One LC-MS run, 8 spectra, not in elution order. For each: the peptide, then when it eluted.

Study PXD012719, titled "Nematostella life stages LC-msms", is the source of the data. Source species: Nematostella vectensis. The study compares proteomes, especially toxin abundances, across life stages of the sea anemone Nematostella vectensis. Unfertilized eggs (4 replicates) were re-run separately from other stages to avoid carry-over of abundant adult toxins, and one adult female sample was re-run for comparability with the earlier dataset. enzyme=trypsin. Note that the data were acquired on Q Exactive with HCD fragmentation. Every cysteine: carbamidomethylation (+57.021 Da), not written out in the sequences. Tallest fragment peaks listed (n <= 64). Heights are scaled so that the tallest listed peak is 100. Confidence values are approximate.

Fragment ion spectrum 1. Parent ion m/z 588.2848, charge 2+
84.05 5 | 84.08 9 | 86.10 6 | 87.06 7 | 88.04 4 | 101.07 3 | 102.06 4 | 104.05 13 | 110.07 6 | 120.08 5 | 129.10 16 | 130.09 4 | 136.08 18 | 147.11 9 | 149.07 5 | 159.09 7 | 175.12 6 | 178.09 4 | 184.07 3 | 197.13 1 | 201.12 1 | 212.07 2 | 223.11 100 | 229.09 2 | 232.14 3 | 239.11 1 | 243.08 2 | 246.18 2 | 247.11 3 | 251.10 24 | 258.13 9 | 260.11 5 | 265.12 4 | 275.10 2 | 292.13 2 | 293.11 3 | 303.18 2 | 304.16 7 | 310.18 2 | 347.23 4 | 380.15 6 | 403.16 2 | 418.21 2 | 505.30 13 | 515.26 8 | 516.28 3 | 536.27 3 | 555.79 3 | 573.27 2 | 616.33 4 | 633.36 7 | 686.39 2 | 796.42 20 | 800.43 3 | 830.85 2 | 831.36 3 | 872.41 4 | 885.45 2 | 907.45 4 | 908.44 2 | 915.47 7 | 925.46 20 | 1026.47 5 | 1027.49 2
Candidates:
1. SYEYQGTTVK | 0.99
Assigned peaks:
223.11	a(2)
251.10	b(2)
796.42	y(7)
925.46	y(8)
136.08	imm. Y
129.10	y(1)-H2O
505.30	y(5)
147.11	y(1)
84.08	imm. K-NH3
633.36	y(6)
380.15	b(3)
84.05	imm. E-H2O
265.12	int(YE-CO)
347.23	y(3)
130.09	y(1)-NH3
102.06	imm. E
907.45	y(8)-H2O
616.33	y(6)-NH3
293.11	int(YE)
101.07	imm. Q
246.18	y(2)
908.44	y(8)-NH3
275.10	int(YE-H2O)
292.13	int(YQ)
201.12	int(TV)
Retention time: 50.5 min

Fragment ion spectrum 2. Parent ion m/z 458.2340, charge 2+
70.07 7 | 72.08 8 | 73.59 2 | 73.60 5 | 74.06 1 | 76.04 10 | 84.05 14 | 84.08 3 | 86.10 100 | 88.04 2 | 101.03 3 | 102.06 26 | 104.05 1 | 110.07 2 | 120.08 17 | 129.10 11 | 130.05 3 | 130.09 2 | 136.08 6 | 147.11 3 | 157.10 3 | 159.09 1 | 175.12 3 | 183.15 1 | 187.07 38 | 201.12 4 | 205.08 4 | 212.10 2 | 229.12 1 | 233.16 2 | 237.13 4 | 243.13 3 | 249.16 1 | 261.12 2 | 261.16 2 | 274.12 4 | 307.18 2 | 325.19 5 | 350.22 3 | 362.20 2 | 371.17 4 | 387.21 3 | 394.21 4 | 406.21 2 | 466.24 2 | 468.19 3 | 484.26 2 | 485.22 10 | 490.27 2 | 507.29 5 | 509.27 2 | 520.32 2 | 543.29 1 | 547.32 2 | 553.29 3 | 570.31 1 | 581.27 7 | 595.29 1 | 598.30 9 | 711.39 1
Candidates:
1. NPICLLEG | 0.99
Assigned peaks:
86.10	imm. L/I
187.07	y(2)-H2O
102.06	imm. E
84.05	imm. E-H2O
485.22	b(4)
76.04	y(1)
598.30	b(5)
70.07	imm. P
581.27	b(5)-NH3
325.19	b(3)
371.17	int(PIC)
274.12	int(IC)
205.08	y(2)
468.19	b(4)-NH3
387.21	int(ICL)
243.13	int(LE)
212.10	b(2)
484.26	int(PICL)
307.18	b(3)-H2O
711.39	b(6)
570.31	a(5)
Retention time: 99.8 min

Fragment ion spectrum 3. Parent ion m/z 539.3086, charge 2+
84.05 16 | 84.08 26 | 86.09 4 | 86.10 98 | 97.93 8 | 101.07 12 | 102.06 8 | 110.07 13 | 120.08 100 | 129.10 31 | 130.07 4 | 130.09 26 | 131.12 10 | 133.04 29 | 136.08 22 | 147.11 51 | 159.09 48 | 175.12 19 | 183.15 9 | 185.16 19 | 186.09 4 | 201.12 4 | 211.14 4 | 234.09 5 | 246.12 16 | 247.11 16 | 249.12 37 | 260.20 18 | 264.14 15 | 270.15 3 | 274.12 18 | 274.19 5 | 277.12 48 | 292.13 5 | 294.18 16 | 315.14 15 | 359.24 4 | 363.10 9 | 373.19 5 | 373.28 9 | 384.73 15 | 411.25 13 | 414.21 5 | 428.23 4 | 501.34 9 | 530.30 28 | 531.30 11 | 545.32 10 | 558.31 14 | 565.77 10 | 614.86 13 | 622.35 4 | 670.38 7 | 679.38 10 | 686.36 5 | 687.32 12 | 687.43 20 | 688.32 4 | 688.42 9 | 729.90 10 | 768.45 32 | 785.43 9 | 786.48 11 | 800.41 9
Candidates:
1. QYVWQILK | 0.99
Assigned peaks:
86.10	imm. L/I
147.11	y(1)
159.09	imm. W
129.10	y(1)-H2O
530.30	parent-H2O(2+)
130.09	y(1)-NH3
84.08	imm. K-NH3
136.08	imm. Y
260.20	y(2)
274.12	b(2)-H2O
84.05	imm. Q-NH3
264.14	a(2)
101.07	a(1)
687.32	b(5)-H2O
786.48	y(6)
501.34	y(4)
373.28	y(3)
800.41	b(6)-H2O
373.19	b(3)-H2O
414.21	int(VWQ)
292.13	b(2)
428.23	int(WQI)
Retention time: 97.3 min

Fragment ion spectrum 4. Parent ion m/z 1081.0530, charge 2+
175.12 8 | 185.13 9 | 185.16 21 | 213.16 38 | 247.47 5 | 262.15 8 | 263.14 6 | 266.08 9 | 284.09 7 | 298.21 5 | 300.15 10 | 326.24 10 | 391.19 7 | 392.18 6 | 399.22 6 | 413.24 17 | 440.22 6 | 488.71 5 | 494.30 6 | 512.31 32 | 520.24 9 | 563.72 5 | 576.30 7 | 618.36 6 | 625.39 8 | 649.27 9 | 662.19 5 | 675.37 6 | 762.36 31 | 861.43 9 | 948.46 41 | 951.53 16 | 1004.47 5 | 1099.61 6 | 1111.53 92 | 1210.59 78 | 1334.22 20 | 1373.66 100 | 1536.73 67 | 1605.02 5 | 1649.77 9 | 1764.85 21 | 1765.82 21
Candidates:
1. VLLADLYYVYSVLEEESR | 0.99
Assigned peaks:
1373.66	y(11)
1111.53	y(9)
1210.59	y(10)
1536.73	y(12)
948.46	y(8)
213.16	b(2)
512.31	b(5)
762.36	y(6)
185.16	a(2)
1764.85	y(14)
413.24	int(LLAD)
951.53	b(8)
300.15	int(LAD)
326.24	b(3)
861.43	y(7)
520.24	y(4)
649.27	y(5)
185.13	int(LA)
175.12	y(1)
625.39	b(6)
262.15	y(2)
391.19	y(3)
494.30	b(5)-H2O
392.18	int(DLY)
440.22	int(LYY)
263.14	int(YV)
298.21	int(LLA)
Retention time: 161.3 min

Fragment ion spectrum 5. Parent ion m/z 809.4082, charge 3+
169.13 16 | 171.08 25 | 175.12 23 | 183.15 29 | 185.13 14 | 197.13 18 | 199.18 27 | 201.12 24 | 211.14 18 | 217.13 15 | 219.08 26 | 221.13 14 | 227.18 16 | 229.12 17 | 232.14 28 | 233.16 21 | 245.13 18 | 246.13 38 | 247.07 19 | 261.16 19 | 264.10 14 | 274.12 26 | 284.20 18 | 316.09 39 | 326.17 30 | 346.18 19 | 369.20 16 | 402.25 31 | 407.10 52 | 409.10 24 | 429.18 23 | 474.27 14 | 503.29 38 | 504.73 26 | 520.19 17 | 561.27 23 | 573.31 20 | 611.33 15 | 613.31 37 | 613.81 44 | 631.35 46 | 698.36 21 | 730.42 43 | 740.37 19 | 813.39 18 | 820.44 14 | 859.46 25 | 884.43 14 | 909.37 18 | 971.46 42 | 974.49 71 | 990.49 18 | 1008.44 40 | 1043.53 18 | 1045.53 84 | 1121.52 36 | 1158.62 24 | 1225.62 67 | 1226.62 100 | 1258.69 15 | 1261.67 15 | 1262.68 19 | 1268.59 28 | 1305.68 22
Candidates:
1. DLCDKYNVLFIADEVQTGLGR | 0.99
Assigned peaks:
1045.53	y(10)
974.49	y(9)
631.35	y(6)
730.42	y(7)
1008.44	b(8)
503.29	y(5)
1121.52	b(9)
402.25	y(4)
232.14	y(2)
1268.59	b(10)
504.73	b(8)(2+)
859.46	y(8)
1158.62	y(11)
201.12	a(2)
561.27	b(9)(2+)
175.12	y(1)
1305.68	y(12)
909.37	b(7)
229.12	b(2)
474.27	int(NVLF)
Retention time: 130.3 min

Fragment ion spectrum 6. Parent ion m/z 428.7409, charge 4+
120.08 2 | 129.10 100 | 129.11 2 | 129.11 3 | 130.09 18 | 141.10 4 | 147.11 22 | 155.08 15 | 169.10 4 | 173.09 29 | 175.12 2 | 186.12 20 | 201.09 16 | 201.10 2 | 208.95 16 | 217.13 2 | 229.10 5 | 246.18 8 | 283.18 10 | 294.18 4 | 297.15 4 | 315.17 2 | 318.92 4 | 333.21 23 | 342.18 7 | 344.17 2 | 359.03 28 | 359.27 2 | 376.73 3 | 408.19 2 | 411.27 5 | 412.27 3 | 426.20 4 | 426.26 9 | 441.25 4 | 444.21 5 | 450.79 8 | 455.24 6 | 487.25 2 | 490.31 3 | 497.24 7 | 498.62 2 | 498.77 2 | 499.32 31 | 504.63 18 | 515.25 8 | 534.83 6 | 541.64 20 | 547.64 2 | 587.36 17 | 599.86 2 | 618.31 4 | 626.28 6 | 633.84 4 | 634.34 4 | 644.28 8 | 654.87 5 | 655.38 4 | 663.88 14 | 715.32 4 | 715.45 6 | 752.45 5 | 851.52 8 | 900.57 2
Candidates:
1. AEGKEEAPGKKPMLVK | 0.99
Assigned peaks:
129.10	y(1)-H2O
499.32	y(9)(2+)
173.09	a(2)
333.21	y(9)(3+)
147.11	y(1)
186.12	int(GK)
130.09	y(1)-NH3
504.63	y(14)(3+)
587.36	y(5)
201.09	b(2)
155.08	int(PG)
663.88	y(12)(2+)
283.18	int(PGK)
246.18	y(2)
644.28	b(6)
515.25	b(5)
450.79	y(8)(2+)
342.18	int(PML)
497.24	b(5)-H2O
534.83	y(10)(2+)
715.45	y(6)
626.28	b(6)-H2O
229.10	int(PM)
654.87	y(12)-H2O(2+)
444.21	int(EGKE)
411.27	int(PGKK)
297.15	int(EGK-H2O)
141.10	int(AP-CO)
426.20	b(9)-H2O(2+)
294.18	y(5)(2+)
715.32	b(7)
441.25	int(PMLV)
169.10	int(AP)
490.31	y(4)
487.25	a(5)
359.27	y(3)
547.64	y(15)(3+)
201.10	int(PM-CO)
315.17	int(EGK)
900.57	y(8)
Retention time: 45.1 min

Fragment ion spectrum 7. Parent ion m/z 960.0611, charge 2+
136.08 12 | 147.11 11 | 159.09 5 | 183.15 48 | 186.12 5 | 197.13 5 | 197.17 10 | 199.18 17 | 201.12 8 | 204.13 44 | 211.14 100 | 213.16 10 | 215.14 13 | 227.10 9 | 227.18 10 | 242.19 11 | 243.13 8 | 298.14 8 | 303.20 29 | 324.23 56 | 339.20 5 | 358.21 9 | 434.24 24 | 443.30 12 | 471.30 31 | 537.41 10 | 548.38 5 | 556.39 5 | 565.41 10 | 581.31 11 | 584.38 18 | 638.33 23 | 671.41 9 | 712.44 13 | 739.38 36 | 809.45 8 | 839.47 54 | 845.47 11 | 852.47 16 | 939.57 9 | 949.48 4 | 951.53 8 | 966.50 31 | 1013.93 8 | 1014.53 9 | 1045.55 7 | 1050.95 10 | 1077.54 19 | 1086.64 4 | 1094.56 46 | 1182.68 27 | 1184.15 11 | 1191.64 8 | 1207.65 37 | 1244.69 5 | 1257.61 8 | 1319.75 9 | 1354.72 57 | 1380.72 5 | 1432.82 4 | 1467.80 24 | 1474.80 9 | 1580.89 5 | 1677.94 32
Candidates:
1. KIPLIFLQNITGFMVGK | 0.99
Assigned peaks:
211.14	int(IP)
1354.72	y(12)
324.23	int(IPL)
839.47	y(15)(2+)
183.15	int(IP-CO)
1094.56	y(10)
204.13	y(2)
1207.65	y(11)
739.38	y(7)
1677.94	y(15)
966.50	y(9)
471.30	int(PLIF)
303.20	y(3)
1467.80	y(13)
434.24	y(4)
638.33	y(6)
1077.54	y(10)-NH3
584.38	int(PLIFL)
199.18	int(LI-CO)
852.47	y(8)
215.14	int(IT)
712.44	int(PLIFLQ)
147.11	y(1)
242.19	b(2)
581.31	y(5)
537.41	a(5)
565.41	b(5)
227.18	int(LI)
197.13	int(IT-H2O)
186.12	y(2)-H2O
548.38	b(5)-NH3
1580.89	y(14)
949.48	y(9)-NH3
Retention time: 134.0 min

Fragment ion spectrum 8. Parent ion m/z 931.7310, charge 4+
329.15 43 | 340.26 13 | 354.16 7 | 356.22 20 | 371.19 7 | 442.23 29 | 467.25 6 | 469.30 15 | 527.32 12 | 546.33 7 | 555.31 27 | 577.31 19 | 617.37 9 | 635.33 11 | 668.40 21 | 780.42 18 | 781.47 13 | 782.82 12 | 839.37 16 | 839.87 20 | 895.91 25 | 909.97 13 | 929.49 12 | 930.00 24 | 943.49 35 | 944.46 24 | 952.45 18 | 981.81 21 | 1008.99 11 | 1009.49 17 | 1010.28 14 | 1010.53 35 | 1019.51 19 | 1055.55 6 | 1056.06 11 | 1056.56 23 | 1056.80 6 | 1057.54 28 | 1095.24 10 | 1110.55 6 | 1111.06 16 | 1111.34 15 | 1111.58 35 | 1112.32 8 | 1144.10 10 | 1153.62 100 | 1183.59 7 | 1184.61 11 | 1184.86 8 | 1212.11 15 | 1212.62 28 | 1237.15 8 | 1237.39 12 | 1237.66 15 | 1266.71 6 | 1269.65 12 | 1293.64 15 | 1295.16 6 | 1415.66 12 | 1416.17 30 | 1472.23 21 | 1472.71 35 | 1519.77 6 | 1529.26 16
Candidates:
1. AQELLLILDEYWQNHPELHDIPIYYASQLAK | 0.99
Assigned peaks:
1153.62	y(10)
329.15	b(3)
943.49	y(8)
1416.17	y(23)(2+)+i
442.23	b(4)
555.31	b(5)
1056.56	y(9)
981.81	y(24)(3+)
1472.23	y(24)(2+)
668.40	b(6)
356.22	int(ELL)
1019.51	y(25)(3+)
577.31	y(10)(2+)
780.42	y(7)
1111.06	y(19)-NH3(2+)+i
1212.11	y(20)(2+)
469.30	int(ELLL)
1293.64	y(21)(2+)
340.26	int(LLL)
781.47	b(7)
929.49	y(16)(2+)
527.32	a(5)
1415.66	y(23)(2+)
617.37	y(6)
371.19	int(QEL)
546.33	y(5)
1519.77	y(25)-H2O(2+)
1266.71	y(11)
1110.55	y(19)-NH3(2+)
Retention time: 152.8 min